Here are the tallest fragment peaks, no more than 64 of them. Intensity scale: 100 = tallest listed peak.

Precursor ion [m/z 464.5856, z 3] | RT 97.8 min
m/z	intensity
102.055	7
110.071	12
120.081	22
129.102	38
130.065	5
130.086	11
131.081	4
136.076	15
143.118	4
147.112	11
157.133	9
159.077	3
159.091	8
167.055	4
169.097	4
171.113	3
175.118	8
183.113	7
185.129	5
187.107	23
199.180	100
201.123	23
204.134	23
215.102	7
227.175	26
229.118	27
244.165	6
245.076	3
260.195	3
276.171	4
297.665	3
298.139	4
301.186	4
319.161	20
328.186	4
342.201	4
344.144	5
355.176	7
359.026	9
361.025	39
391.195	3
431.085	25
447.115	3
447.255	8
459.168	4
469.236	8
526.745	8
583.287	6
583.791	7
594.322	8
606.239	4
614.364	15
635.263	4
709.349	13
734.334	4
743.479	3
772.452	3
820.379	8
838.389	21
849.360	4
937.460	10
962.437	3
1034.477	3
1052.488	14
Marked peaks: 147.112 -> y1; 204.134 -> y2; 319.161 -> y3; 447.255 -> y4; 594.322 -> y5; 297.665 -> y5^2; 709.349 -> y6; 355.176 -> y6^2; 838.389 -> y7; 937.460 -> y8; 469.236 -> y8^2; 1052.488 -> y9; 526.745 -> y9^2; 583.287 -> y10^2; 227.175 -> b2; 129.102 -> y1-18; 130.086 -> y1-17; 187.107 -> y2-17; 820.379 -> y7-18; 1034.477 -> y9-18; 199.180 -> a2; 201.123 -> internal-LD-28; 215.102 -> internal-DV; 229.118 -> internal-LD; 245.076 -> internal-ED; 276.171 -> internal-FK; 328.186 -> internal-LDV; 342.201 -> internal-ILD; 344.144 -> internal-DVE; 391.195 -> internal-DFK; 459.168 -> internal-DVED; 102.055 -> imm(E); 120.081 -> imm(F); 583.791 -> y10^2 isotope
Putative peptide: LILDVEDFKN(+0.98)GK, confident
Mods: deamidation on N10
Mass error: +0.4 ppm
Explained intensity: 69%
Bond coverage: 10 of 11
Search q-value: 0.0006
Neutral mass: 1390.735 Da
Residues whose order the peaks leave open: none

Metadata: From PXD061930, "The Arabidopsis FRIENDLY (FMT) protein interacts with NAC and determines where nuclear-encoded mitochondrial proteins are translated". Sampled organism(s): Arabidopsis thaliana. Experimental condition: material: seedlings; time: 8 days growth, 6 h biotin labelling; medium: liquid medium; extract: streptavidin-purified biotinylated proteins, on-bead trypsin digest. For digestion, trypsin was used. Instrument: Q Exactive Plus.